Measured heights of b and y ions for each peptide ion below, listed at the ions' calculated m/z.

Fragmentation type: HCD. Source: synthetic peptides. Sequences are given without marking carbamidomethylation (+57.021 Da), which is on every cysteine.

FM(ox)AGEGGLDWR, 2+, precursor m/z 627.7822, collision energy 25
[960.453, 100] (y9),[295.111, 43] (b2),[889.416, 35] (y8),[361.198, 32] (y2),[703.352, 32] (y6),[366.148, 16] (b3),[554.248, 12] (y10²⁺),[552.212, 10] (b5),
[832.395, 10] (y7),[894.366, 9] (b9),[646.331, 6] (y5),[476.225, 5] (y3),[423.170, 5] (b4),[175.119, 3] (y1),[779.339, 2] (b8),[589.309, 2] (y4),
[1107.489, 2] (y10),[609.234, 1] (b6),[666.255, 1] (b7),[480.730, 1] (y9²⁺),[1080.446, 1] (b10)

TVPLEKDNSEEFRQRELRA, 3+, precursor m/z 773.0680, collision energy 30
[1059.040, 100] (y17²⁺),[767.890, 25] (y12²⁺),[201.123, 21] (b2),[953.972, 20] (y15²⁺),[889.451, 16] (y14²⁺),[825.403, 12] (y13²⁺),[1010.514, 12] (y16²⁺),[359.240, 10] (y3),
[538.310, 9] (y8²⁺),[772.442, 6] (y6),[979.982, 6] (b16²⁺),[602.831, 4] (y9²⁺),[783.425, 3] (b7),[298.176, 2] (b3),[710.868, 2] (y11²⁺),[411.260, 2] (b4),
[246.156, 1] (y2)

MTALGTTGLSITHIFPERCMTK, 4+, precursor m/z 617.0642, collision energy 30
[810.405, 100] (y13²⁺),[895.458, 89] (y15²⁺),[1025.016, 82] (y18²⁺),[945.982, 72] (y16²⁺),[233.095, 52] (b2),[304.133, 40] (b3),[710.347, 39] (y11²⁺),[630.990, 35] (y16³⁺),
[766.889, 27] (y12²⁺),[866.947, 25] (y14²⁺),[921.428, 25] (y7),[1068.496, 23] (y8),[996.506, 23] (y17²⁺),[147.113, 21] (y1),[683.680, 19] (y18³⁺),[597.308, 16] (y15³⁺),
[664.673, 16] (y17³⁺),[659.823, 15] (y10²⁺),[721.375, 15] (y19³⁺),[1081.558, 13] (y19²⁺),[591.294, 12] (y9²⁺),[540.606, 11] (y13³⁺),[417.217, 10] (b4),[474.238, 9] (b5),
[461.218, 6] (y7²⁺),[578.301, 6] (y14³⁺),[696.352, 5] (b19³⁺),[248.160, 5] (y2)

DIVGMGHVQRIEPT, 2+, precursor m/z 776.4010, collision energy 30
[668.346, 100] (b12²⁺),[217.118, 97] (y2),[229.118, 56] (b2),[662.346, 43] (y12²⁺),[1036.553, 38] (y9),[1224.615, 37] (y11),[612.811, 36] (y11²⁺),[385.208, 31] (b4),
[1335.684, 30] (b12),[743.405, 28] (y6),[547.282, 25] (b10²⁺),[842.473, 22] (y7),[603.824, 17] (b11²⁺),[979.532, 16] (y8),[490.270, 15] (y8²⁺),[710.329, 14] (b7),
[615.346, 13] (y5),[328.187, 11] (b3),[809.397, 10] (b8),[518.780, 10] (y9²⁺),[716.872, 9] (b13²⁺),[1323.684, 9] (y12),[584.301, 8] (y10²⁺),[1206.641, 8] (b11),
[718.888, 7] (y13²⁺),[1167.594, 7] (y10),[120.066, 7] (y1),[346.161, 7] (y3),[937.456, 4] (b9),[1093.557, 4] (b10),[516.249, 3] (b5),[573.270, 3] (b6),
[459.245, 1] (y4)

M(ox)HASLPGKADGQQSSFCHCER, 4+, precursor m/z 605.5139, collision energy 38
[601.251, 100] (y4),[761.282, 92] (y5),[464.192, 89] (y3),[285.102, 84] (b2),[1082.414, 67] (y8),[356.139, 63] (b3),[908.350, 56] (y6),[556.255, 51] (b5),
[995.382, 50] (y7),[443.171, 47] (b4),[932.397, 42] (y16²⁺),[175.119, 39] (y1),[621.934, 33] (y16³⁺),[698.280, 27] (y11²⁺),[301.129, 25] (y4²⁺),[791.312, 23] (y13²⁺),
[1210.473, 23] (y9),[755.794, 22] (y12²⁺),[304.162, 22] (y2),[381.145, 21] (y5²⁺),[541.711, 19] (y8²⁺),[883.870, 17] (y15²⁺),[498.195, 15] (y7²⁺),[454.679, 14] (y6²⁺),
[710.329, 12] (b7),[712.318, 11] (y19³⁺),[855.360, 10] (y14²⁺),[1395.553, 8] (y11),[512.748, 6] (b10²⁺),[1510.580, 5] (y12),[541.258, 4] (b11²⁺),[570.576, 4] (y14³⁺)